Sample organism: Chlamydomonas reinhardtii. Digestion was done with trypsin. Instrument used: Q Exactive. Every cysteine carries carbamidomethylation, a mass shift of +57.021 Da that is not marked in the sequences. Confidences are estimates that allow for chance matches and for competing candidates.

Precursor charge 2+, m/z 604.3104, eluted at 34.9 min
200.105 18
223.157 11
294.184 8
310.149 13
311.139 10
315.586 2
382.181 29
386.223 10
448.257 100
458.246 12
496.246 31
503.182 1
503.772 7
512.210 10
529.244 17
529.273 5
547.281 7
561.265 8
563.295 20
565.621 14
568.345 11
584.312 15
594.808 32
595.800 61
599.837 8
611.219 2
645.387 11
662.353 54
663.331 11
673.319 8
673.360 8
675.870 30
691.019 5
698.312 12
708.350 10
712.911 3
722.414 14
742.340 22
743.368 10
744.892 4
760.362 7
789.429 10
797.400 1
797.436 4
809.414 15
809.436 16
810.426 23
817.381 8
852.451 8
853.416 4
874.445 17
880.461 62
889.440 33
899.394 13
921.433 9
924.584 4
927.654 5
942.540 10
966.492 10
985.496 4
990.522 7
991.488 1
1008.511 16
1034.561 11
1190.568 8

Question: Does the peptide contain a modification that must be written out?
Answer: No, there is none to report.

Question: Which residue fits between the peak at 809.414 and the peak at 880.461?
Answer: The gap comes to 71.047. The residue that fits is alanine (A), residue mass 71.037.

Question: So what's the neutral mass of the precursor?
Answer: 1206.606 Da, where the mass equals 2 times (m/z − 1.00728).

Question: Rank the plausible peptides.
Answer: QAQAFVDPGFK
Confidence: 99%

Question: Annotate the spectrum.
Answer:
  294.184 y2
  448.257 y4
  662.353 y6
  809.414 y7
  880.461 y8
  1008.511 y9
  200.105 b2
  760.362 b7
  990.522 y9-18
  991.488 y9-17
  496.246 y9-17^2+
  310.149 b3-18
  311.139 b3-17
  529.244 b5-17
  742.340 b7-18
  595.800 precursor-17^2+

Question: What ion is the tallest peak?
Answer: m/z 448.257 corresponds to y4, i.e. the last 4 residues (PGFK), charge 1+.

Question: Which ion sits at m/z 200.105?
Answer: That's b2 at m/z 200.105, in other words the first 2 residues (QA), charge 1+.

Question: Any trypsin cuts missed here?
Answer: It has none.